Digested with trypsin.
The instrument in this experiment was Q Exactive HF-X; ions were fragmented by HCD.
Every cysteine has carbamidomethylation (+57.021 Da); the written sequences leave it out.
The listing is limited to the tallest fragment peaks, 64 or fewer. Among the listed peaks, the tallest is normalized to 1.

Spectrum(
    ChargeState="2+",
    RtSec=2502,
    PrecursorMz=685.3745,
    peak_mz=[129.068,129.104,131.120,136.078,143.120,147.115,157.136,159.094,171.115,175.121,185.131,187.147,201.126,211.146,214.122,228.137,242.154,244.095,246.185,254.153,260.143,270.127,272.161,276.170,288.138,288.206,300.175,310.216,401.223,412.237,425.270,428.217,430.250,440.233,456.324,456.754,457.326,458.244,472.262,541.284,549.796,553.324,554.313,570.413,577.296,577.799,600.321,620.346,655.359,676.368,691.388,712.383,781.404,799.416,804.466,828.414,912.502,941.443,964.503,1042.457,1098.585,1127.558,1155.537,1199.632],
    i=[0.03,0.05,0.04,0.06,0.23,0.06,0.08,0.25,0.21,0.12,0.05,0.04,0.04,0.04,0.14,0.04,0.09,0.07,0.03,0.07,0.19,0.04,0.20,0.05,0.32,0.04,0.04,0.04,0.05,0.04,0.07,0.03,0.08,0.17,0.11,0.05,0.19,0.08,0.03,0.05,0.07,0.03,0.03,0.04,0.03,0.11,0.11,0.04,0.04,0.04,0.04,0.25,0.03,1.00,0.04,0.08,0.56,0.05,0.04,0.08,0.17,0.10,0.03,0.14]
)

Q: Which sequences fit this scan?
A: AVTWISGTEHIR
Posterior probability: 0.99
Competing matches: none

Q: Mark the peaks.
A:
799.416  y7
912.502  y8
288.138  int(TW)
159.094  immonium W
712.383  y6
143.120  a2
171.115  b2
272.161  b3
260.143  int(TW-CO)
440.233  b4-H2O
1098.585  y9
1199.632  y10
175.121  y1
600.321  y10^2
430.250  a4
458.244  b4
254.153  b3-H2O
549.796  y9^2
425.270  y3
541.284  y9-NH3^2
401.223  int(TWI)
456.754  y8^2
655.359  y5
288.206  y2
201.126  int(VT)
270.127  int(TW-H2O)
676.368  precursor-H2O^2
300.175  int(WI)
554.313  y4
781.404  y7-H2O
553.324  b5-H2O
Probably co-isolated: IQYCLASSATVR (2+), giving b2 242.154, y6 620.346, y7 691.388, y8 804.466, y9 964.503